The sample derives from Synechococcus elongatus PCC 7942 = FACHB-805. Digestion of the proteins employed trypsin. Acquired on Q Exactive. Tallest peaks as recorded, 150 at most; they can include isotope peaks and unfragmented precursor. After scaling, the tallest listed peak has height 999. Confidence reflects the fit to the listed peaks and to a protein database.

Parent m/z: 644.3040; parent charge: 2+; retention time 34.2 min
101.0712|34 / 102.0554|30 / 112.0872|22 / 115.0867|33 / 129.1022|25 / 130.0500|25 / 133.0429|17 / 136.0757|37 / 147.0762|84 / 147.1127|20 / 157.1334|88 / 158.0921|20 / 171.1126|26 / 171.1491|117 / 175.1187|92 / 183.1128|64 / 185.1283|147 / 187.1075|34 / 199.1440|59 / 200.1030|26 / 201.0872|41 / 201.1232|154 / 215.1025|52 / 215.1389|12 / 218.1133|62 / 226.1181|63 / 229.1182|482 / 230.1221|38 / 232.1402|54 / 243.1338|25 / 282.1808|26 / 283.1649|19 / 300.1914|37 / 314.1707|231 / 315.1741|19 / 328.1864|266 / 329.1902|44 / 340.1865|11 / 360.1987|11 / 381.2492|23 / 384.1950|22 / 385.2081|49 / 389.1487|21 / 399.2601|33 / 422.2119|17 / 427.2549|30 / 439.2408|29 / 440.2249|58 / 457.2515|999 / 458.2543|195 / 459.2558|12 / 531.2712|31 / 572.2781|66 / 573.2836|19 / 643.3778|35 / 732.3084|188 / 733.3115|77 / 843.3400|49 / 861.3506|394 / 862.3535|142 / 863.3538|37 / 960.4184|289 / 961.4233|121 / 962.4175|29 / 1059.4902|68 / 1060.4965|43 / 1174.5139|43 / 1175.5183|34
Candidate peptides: {"LDVVEC[Carbamidomethyl]DPQGR": "99%"}
Modified residues: carbamidomethylation on C6
Elemental formula: C52H86N16O20S
Precursor error: +0.7 ppm
Share of listed intensity explained: 83%
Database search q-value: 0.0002
Taxon: Synechococcus elongatus
Precursor neutral mass: 1286.593 Da
Interpreted peaks:
- y4+, 457.2515
- b2+, 229.1182
- y7+, 861.3506
- y8+, 960.4184
- b3+, 328.1864
- DVV internal, 314.1707
- y4+ isotope, 458.2543
- y6+, 732.3084
- a2+, 201.1232
- y7+ isotope, 862.3535
- y8+ isotope, 961.4233
- VV-CO internal, 171.1491
- y1+, 175.1187
- y6+ isotope, 733.3115
- y9+, 1059.4902
- y5+, 572.2781
- PQ internal, 226.1181
- VV internal, 199.1440
- y4-NH3+, 440.2249
- y2+, 232.1402
- DV internal, 215.1025
- y7-H2O+, 843.3400
- b3+ isotope, 329.1902
- y10+, 1174.5139
- y9+ isotope, 1060.4965
- b2+ isotope, 230.1221
- a3+, 300.1914
- y7+ 2nd isotope, 863.3538
- y10+ isotope, 1175.5183
- DV-CO internal, 187.1075
- Q immonium, 101.0712
- a4+, 399.2601
- b4+, 427.2549
- E immonium, 102.0554
- y4-H2O+, 439.2408
- R-NH3 immonium, 112.0872
- VEC[Carbamidomethyl] internal, 389.1487
- y1-NH3+, 158.0921
- y5+ isotope, 573.2836
- DVV internal isotope, 315.1741
- C(cam) immonium, 133.0429
- y4+ 2nd isotope, 459.2558
- y3+, 360.1987